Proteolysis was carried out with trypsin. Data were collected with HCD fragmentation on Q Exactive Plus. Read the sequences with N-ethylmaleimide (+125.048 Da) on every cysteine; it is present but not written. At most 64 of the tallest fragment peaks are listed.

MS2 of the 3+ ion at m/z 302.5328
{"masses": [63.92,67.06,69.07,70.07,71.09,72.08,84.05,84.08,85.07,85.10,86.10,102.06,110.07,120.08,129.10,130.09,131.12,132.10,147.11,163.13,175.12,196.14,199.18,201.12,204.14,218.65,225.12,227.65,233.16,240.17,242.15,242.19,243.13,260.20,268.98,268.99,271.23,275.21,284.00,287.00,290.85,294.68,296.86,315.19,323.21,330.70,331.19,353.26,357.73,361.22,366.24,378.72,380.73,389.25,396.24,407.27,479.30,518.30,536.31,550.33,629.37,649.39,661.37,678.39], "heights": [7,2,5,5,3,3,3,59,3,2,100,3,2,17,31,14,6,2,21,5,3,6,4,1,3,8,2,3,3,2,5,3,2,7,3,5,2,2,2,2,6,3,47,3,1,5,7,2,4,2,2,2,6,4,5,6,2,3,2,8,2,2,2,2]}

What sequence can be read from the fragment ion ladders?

The precursor at m/z 302.5328, charge 3+, has a neutral mass of 904.577 Da.

From a start of water plus a proton (19.018), the y ions read from the C-terminal end:
y1 147.11: +128.09 = K
y2 260.20: +113.09 = L/I
y3 407.27: +147.07 = F
y4 536.31: +129.04 = E
y5 649.39: +113.08 = L/I
MH+ exceeds the last y ion by 256.19, corresponding to maybe K + K

These singly charged ions give only part of the sequence: <gap 256.19>LEFLK. Each L may be isoleucine.

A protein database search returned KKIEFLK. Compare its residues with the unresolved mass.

256.19 = KK (calculated 256.190)
Whole peptide: calculated 904.575 Da, measured 904.577.

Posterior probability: 99%
Annotated peaks:
84.05	immonium E-H2O
84.08	immonium K-NH3
86.10	immonium L/I
102.06	immonium E
120.08	immonium F
129.10	b2++
130.09	y1-NH3
147.11	y1
204.14	y3++
225.12	int. IE-H2O
240.17	b2-NH3
242.19	y2-H2O
243.13	int. IE
260.20	y2
296.86	prec-NH3+++
315.19	b5-NH3++
353.26	b3-NH3
380.73	y6-NH3++
389.25	y6++
407.27	y3
518.30	y4-H2O
536.31	y4
629.37	b5-NH3
649.39	y5